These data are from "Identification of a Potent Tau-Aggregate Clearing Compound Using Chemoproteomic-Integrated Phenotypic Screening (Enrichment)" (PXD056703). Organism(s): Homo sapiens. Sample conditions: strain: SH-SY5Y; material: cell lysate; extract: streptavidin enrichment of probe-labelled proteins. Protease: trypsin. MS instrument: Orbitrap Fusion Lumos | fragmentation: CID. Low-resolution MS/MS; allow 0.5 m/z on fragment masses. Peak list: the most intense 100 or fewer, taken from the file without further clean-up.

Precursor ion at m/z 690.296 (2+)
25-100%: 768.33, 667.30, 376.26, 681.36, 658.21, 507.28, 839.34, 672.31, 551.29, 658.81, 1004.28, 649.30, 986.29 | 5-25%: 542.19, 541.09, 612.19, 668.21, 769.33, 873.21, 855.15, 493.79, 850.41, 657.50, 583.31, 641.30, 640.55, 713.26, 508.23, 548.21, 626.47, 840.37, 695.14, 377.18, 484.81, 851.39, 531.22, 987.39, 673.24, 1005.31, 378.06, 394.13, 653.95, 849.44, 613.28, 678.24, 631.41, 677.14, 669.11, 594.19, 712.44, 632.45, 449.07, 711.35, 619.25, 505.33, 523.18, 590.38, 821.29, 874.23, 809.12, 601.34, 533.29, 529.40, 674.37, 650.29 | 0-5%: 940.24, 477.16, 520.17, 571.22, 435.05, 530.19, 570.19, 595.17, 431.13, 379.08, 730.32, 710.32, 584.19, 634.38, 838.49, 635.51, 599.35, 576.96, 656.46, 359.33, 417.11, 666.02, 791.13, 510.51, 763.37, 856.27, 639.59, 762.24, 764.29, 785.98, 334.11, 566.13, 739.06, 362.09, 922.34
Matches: {"YDDM(ox)ATC(cam)MK(tmt)": "very strong"}
Mods: oxidation on M4, carbamidomethylation on C7 and a TMT 6/10/11-plex tag on K9
Monoisotopic mass: 1378.5770 Da
Explained intensity: 59%
From protein: 14-3-3 protein theta (YWHAQ, P27348)
Taxon: Homo sapiens
Observed mass: 1378.577 Da
Ion assignments: 768.33 -> y4; 667.30 -> y3; 376.26 -> y1; 681.36 -> prec-H2O++; 507.28 -> y2; 839.34 -> y5; 551.29 -> y7++; 1004.28 -> b8; 649.30 -> y3-H2O; 986.29 -> b8-H2O or y6; 541.09 -> b4; 612.19 -> b5; 668.21 -> y3 iso1; 769.33 -> y4 iso1; 873.21 -> b7; 855.15 -> b7-H2O; 493.79 -> y6++; 713.26 -> b6; 508.23 -> y2 iso1; 840.37 -> y5 iso1; 695.14 -> b6-H2O; 377.18 -> y1 iso1; 1005.31 -> b8 iso1; 394.13 -> b3; 613.28 -> b5 iso1; 594.19 -> b5-H2O; 523.18 -> b4-H2O; 874.23 -> b7 iso1; 856.27 -> b7-H2O iso1